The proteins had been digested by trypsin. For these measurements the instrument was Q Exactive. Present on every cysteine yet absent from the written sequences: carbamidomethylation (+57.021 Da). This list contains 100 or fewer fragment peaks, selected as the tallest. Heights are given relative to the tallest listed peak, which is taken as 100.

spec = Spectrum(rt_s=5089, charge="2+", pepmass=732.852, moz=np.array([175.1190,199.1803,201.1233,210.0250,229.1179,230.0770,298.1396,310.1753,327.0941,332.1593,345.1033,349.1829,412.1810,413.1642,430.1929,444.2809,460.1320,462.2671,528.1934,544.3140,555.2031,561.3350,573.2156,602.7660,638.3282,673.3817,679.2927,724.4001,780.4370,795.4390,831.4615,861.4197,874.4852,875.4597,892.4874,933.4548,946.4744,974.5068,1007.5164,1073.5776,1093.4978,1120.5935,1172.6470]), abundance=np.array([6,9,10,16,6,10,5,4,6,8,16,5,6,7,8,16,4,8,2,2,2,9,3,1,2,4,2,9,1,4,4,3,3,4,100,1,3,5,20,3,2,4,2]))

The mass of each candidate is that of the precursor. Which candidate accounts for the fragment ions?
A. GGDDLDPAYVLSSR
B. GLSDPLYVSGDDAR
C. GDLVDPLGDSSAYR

Pick A, GGDDLDPAYVLSSR.

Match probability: 99%
Ion assignments:
175.1190	y1
349.1829	y3
462.2671	y4
561.3350	y5
724.4001	y6
795.4390	y7
892.4874	y8
1007.5164	y9
1120.5935	y10
230.0770	b3
345.1033	b4
573.2156	b6
332.1593	y3-NH3
544.3140	y5-NH3
874.4852	y8-H2O
875.4597	y8-NH3
327.0941	b4-H2O
555.2031	b6-H2O
201.1233	internal LS
229.1179	internal DL